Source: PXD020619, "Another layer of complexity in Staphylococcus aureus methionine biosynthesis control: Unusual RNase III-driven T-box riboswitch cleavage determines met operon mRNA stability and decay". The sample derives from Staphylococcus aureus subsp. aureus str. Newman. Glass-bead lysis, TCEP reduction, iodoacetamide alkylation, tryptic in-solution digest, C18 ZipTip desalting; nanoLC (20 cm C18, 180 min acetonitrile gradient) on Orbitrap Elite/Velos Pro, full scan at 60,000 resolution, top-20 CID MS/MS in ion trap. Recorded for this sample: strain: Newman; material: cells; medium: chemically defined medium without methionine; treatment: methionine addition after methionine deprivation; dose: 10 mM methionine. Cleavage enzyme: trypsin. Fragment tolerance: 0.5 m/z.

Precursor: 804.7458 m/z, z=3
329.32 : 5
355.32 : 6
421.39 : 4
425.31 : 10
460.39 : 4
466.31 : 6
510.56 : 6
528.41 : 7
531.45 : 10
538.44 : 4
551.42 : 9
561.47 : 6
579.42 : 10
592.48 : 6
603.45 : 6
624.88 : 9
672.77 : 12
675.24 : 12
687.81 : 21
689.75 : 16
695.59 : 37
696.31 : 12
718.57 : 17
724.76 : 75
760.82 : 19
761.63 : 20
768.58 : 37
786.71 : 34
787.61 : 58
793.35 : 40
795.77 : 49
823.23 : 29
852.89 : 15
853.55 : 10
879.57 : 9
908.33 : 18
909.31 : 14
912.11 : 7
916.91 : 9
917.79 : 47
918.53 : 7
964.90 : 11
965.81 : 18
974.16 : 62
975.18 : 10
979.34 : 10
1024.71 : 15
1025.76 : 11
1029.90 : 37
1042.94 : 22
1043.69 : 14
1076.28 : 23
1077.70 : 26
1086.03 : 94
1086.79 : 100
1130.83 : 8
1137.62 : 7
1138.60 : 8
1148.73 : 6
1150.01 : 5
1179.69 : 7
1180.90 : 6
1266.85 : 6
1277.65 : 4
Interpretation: LQSHIENLQNR[+10.0083]GEDIGNEISK[+8.0142] - 99%
Modifications: a heavy SILAC label on R11 and a heavy SILAC label on K21
Chemical formula: C87[13C]12H164N26[15N]6O37
Theoretical neutral mass: 2411.2160 Da
Precursor error: -0.2 ppm
Explained intensity: 49%
Organism: Staphylococcus aureus
Stretches of unproven order: Q2-S3, L8-Q9, N10-R11, G12-D14, G16-E18, I19-K21
Peaks accounted for: y(3)+ +ISK[+8.0142] 355.32 | y(7)+ 768.58 | y(12)++ 675.24 | y(14)++ +LQ 795.77 | y(15)++ +N 852.89 | y(16)++ +E 917.79 | y(17)++ +I 974.16 | y(18)++ +H 1042.94 | y(18)+++ 695.59 | y(20)++ +QS 1150.01 | b(3)+ +LQS 329.32 | b(5)+ +HI 579.42 | b(11)++ 672.77 | b(14)++ +GED 823.23 | b(15)++ +I 879.57 | b(18)++ +GNE 1029.90 | b(8)-NH3+ 918.53 | a(5)+ 551.42 | y(19)+++ or b(19)+++ 724.76 | b(16)++ or y(16)-H2O++ 908.33 | b(17)++ or y(17)-H2O++ 964.90 | y(19)++ or b(19)++ 1086.03